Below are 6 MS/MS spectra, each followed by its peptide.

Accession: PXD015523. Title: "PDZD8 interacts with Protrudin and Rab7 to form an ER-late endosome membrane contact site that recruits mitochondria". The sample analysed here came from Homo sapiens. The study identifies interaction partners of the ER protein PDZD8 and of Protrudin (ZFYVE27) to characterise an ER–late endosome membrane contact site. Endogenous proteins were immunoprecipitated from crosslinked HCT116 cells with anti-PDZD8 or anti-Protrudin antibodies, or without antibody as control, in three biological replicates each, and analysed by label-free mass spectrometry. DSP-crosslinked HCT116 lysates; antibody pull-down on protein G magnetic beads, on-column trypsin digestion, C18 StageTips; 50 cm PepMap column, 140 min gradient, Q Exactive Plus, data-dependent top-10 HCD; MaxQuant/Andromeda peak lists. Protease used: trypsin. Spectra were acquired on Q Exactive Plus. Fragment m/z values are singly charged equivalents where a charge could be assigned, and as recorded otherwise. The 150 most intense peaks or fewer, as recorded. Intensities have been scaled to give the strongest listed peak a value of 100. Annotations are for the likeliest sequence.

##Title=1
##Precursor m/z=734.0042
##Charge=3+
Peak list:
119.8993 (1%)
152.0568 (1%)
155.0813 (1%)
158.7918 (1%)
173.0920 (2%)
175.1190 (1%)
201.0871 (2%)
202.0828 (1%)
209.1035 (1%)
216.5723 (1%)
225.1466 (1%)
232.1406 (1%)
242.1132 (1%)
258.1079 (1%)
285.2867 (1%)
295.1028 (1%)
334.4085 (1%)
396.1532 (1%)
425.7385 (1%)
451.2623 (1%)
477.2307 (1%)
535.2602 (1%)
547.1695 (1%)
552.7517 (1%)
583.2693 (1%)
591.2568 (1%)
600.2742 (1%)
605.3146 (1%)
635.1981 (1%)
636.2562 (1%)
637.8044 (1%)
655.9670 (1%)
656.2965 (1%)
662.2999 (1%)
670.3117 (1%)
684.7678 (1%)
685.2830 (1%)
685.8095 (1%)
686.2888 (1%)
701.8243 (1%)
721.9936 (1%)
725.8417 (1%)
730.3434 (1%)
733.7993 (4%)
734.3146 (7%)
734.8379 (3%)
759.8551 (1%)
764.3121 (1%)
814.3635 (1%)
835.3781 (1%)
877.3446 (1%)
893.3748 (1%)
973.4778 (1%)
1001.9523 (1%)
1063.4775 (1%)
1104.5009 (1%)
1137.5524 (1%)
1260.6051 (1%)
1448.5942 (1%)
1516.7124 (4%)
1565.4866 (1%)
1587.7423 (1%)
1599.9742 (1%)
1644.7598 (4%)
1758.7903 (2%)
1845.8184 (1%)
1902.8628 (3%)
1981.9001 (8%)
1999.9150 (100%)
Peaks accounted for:
y22 1999.9150
y22-H2O 1981.9001
y18 1644.7598
y16 1516.7124
y21 1902.8628
y19 1758.7903
a2 173.0920
b2 201.0871
y20 1845.8184
y17 1587.7423
int PG 155.0813
y13++ 637.8044
y14++ 701.8243
y9 835.3781
int PGS 242.1132
int SN 202.0828
y15++ 730.3434
y1 175.1190
y18-NH3++ 814.3635
Match: AEPGSNGAGGQARPDGTPSSGSSR
Confidence: 90%
Molecular formula: C85H138N32O37; Monoisotopic mass: 2198.9901 Da; Protein: Anoctamin-8 (ANO8, Q9HCE9); Species: Homo sapiens

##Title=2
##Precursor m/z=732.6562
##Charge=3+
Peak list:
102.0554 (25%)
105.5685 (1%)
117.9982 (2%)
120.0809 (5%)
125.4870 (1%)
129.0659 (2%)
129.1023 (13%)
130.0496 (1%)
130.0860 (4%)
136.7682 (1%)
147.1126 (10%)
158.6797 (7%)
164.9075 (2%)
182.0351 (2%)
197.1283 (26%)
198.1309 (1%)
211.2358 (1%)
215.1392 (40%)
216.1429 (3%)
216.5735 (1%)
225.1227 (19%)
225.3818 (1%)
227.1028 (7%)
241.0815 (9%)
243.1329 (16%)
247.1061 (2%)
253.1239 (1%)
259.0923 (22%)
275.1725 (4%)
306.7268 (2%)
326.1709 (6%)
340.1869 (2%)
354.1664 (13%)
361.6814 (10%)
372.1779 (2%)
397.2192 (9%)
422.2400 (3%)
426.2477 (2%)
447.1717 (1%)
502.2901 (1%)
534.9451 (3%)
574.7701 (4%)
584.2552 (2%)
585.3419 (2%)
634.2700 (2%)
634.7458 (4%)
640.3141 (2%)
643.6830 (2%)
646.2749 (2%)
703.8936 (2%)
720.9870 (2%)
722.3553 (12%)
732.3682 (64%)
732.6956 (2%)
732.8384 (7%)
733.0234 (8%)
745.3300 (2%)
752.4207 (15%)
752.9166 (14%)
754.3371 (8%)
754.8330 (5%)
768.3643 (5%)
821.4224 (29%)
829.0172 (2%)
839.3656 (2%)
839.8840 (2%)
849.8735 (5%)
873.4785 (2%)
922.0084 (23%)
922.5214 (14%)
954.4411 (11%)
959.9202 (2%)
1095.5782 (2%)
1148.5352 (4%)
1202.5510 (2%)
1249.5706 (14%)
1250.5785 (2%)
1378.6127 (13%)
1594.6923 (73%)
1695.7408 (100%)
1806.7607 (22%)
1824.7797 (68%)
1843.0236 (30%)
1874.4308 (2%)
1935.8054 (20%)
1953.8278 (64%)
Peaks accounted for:
y14 1695.7408
y13 1594.6923
y15 1824.7797
y16 1953.8278
a2 215.1392
a1 102.0554
int EE 259.0923
y15-H2O 1806.7607
y16-H2O 1935.8054
b2-H2O 225.1227
b2 243.1329
y10 1249.5706
b3-H2O 354.1664
y1-H2O 129.1023
y11 1378.6127
y7 954.4411
y1 147.1126
int EE-H2O 241.0815
y12++ 754.3371
imm F 120.0809
y6 768.3643
y12++ isotope 754.8330
y1-NH3 130.0860
y2 275.1725
y9++ 574.7701
y9 1148.5352
y3 422.2400
a2 isotope 216.1429
y14-H2O++ 839.3656
y12-H2O++ 745.3300
y10 isotope 1250.5785
b3 372.1779
y5 640.3141
b5-H2O 584.2552
int EETS 447.1717
Match: ELEETSEETGHWQSMFQK
Confidence: 99%
Molecular formula: C94H138N24O35S; Monoisotopic mass: 2194.9477 Da; Protein: Cingulin (CGN, Q9P2M7); Species: Homo sapiens

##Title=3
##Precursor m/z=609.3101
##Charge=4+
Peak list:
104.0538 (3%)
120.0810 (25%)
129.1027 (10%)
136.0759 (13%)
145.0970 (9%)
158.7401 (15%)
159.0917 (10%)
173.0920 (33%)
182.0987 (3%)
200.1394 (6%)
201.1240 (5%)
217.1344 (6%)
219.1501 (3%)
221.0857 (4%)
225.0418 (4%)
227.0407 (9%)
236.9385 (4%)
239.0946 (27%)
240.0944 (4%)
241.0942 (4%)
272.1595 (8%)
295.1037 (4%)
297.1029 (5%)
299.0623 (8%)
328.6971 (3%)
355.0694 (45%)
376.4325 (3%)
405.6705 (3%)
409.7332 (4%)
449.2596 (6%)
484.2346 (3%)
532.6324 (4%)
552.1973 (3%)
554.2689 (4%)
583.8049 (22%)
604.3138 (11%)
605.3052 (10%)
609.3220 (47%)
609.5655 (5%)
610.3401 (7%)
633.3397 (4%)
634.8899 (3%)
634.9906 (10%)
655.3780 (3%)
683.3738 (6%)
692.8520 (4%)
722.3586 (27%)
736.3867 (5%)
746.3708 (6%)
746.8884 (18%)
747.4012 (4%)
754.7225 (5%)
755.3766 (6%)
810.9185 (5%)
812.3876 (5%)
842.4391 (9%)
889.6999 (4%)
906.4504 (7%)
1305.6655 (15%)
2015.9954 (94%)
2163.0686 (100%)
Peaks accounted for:
b21 2163.0686
y19 2015.9954
b2 173.0920
imm F 120.0810
y11++ 583.8049
b6-H2O 605.3052
a2 145.0970
b3 272.1595
y17++ 906.4504
y13++ 683.3738
y8++ 449.2596
int AK 200.1394
y21+++ 754.7225
imm M 104.0538
Match: TAVFGFETSEAKGPDGMALPRPR
Confidence: 90%
Molecular formula: C107H168N30O33S; Monoisotopic mass: 2433.2111 Da; Protein: Major vault protein (MVP, Q14764); Species: Homo sapiens

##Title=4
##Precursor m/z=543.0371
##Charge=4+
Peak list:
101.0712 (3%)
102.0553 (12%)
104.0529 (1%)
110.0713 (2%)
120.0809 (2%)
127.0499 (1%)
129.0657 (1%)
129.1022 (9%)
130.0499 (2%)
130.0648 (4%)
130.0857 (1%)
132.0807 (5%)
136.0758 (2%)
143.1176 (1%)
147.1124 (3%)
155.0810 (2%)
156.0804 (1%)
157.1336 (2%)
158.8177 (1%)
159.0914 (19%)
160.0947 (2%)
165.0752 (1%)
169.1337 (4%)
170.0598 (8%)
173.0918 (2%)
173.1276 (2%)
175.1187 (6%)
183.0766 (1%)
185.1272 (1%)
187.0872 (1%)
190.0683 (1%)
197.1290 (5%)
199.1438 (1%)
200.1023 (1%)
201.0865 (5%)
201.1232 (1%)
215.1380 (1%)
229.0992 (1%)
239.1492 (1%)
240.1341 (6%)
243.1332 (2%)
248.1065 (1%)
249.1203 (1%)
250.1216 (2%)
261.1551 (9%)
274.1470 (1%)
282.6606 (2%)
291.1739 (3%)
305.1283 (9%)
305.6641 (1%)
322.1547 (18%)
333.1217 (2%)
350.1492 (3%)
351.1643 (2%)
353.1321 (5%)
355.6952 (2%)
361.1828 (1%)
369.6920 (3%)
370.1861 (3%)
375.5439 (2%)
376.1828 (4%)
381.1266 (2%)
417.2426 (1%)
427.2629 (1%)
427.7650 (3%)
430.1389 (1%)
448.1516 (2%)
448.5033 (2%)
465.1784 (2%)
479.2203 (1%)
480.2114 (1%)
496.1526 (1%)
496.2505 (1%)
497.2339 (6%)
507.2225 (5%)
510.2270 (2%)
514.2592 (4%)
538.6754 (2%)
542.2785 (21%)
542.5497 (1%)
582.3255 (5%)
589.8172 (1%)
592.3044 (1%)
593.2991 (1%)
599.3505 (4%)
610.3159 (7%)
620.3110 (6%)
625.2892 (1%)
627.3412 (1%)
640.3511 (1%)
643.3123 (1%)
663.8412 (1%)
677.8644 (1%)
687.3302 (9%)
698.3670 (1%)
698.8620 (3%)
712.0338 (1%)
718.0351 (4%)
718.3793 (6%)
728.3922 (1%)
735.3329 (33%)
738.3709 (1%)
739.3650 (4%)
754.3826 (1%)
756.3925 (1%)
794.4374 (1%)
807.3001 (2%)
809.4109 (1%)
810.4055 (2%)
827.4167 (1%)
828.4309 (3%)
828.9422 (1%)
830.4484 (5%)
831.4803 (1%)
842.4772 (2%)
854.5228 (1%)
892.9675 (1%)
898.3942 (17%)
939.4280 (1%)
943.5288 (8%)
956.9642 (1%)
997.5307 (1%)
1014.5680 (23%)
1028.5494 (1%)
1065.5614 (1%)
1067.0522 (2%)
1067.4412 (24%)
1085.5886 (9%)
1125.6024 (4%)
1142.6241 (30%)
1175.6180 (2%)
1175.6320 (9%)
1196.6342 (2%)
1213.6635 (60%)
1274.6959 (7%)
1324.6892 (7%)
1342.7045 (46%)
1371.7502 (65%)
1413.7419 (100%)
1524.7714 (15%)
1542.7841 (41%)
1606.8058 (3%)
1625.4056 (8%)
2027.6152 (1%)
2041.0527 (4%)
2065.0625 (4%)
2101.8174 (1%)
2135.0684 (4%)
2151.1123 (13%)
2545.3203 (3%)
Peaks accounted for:
y12 1413.7419
y10 1213.6635
y11 1342.7045
y13 1542.7841
y9 1142.6241
y8 1014.5680
y13-H2O 1524.7714
imm E 102.0553
y7 943.5288
b5-NH3 610.3159
y11-H2O 1324.6892
b2-NH3 240.1341
b4-NH3 497.2339
y1 175.1187
int EA 201.0865
y6 830.4484
b4 514.2592
y9-NH3 1125.6024
b6-NH3 739.3650
a5 599.3505
y17 2041.0527
a1 101.0712
y14++ 828.4309
b14-NH3 1606.8058
y12-NH3++ 698.8620
b6-H2O++ 369.6920
b6-NH3++ 370.1861
int EA-CO 173.0918
b2-H2O++ 120.0809
int LE 243.1332
y10-NH3 1196.6342
int AL-CO 157.1336
int EA-H2O 183.0766
b5-NH3++ 305.6641
y3 417.2426
a6 728.3922
b6-H2O 738.3709
int LE-CO 215.1380
b4-H2O 496.2505
y12-H2O++ 698.3670
int AQ 200.1023
b7-H2O 809.4109
b5 627.3412
b7 827.4167
b2-H2O 239.1492
int AL 185.1272
b4-NH3++ 249.1203
b6 756.3925
Match: QKEQLEAEAQALRQELER
Confidence: 99%
Molecular formula: C90H153N29O33; Monoisotopic mass: 2168.1186 Da; Protein: Pre-B-cell leukemia transcription factor-interacting protein 1 (PBXIP1, Q96AQ6); Species: Homo sapiens

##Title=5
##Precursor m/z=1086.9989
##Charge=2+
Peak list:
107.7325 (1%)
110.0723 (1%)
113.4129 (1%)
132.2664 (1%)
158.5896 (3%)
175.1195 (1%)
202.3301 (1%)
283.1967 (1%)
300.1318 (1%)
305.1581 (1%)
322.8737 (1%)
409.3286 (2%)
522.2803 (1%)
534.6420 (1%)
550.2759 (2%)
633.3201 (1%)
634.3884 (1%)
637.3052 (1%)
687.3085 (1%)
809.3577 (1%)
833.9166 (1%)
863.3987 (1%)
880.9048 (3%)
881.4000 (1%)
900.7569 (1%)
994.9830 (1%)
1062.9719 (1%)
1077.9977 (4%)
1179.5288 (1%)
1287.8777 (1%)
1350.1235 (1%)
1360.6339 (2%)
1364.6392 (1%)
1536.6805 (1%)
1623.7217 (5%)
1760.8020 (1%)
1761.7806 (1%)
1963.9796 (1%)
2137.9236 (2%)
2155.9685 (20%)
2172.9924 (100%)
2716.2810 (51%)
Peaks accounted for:
prec 2172.9924
y14 1623.7217
prec-H2O++ 1077.9977
y15++ 880.9048
b5 550.2759
y1 175.1195
y13 1536.6805
y15++ isotope 881.4000
b8 809.3577
b3 300.1318
a5 522.2803
y11 1364.6392
b6 637.3052
y15 1760.8020
imm H 110.0723
y5 633.3201
Match: ANNLHSGDNFQLNDSEIER
Confidence: 90%
Molecular formula: C89H137N29O35; Monoisotopic mass: 2171.9832 Da; Protein: Oxysterol-binding protein-related protein 8 (OSBPL8, Q9BZF1); Species: Homo sapiens

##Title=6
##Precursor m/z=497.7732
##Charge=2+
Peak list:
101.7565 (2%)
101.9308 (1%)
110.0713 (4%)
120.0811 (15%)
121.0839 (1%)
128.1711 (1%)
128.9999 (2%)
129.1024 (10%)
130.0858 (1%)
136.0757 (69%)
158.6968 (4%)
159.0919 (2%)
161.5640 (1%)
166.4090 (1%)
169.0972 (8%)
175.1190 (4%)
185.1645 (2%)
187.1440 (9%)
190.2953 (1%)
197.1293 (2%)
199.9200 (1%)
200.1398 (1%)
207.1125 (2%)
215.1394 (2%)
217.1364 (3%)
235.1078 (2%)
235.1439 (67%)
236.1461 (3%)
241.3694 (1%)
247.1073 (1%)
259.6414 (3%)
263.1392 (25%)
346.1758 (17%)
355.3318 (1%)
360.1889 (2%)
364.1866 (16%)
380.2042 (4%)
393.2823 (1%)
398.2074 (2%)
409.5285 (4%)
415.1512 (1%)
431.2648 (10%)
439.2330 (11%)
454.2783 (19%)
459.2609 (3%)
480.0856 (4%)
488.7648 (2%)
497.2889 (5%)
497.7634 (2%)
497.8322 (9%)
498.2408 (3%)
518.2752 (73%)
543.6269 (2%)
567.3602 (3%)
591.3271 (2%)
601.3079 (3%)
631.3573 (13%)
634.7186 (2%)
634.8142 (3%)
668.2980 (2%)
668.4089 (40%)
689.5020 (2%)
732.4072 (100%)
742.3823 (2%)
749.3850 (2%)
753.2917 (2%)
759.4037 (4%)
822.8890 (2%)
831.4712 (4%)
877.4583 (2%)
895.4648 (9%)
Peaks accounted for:
y6 732.4072
y4 518.2752
imm Y 136.0757
a2 235.1439
y6-CH4SO 668.4089
b2 263.1392
y4-CH4SO 454.2783
b3-H2O 346.1758
b3 364.1866
y5 631.3573
y7-H2O++ 439.2330
int TL-CO 187.1440
y7 895.4648
y7-CH4SO 831.4712
y1 175.1190
a2 isotope 236.1461
y5-CH4SO 567.3602
b4-H2O 459.2609
y4++ 259.6414
prec-H2O++ 488.7648
int TL 215.1394
y7-H2O 877.4583
int TL-H2O 197.1293
Match: VYTLPM[Oxidation]VR
Confidence: 99%
Molecular formula: C45H75N11O12S; Monoisotopic mass: 993.5317 Da; Protein: Probable E3 ubiquitin-protein ligase HERC1 (HERC1, Q15751); Species: Homo sapiens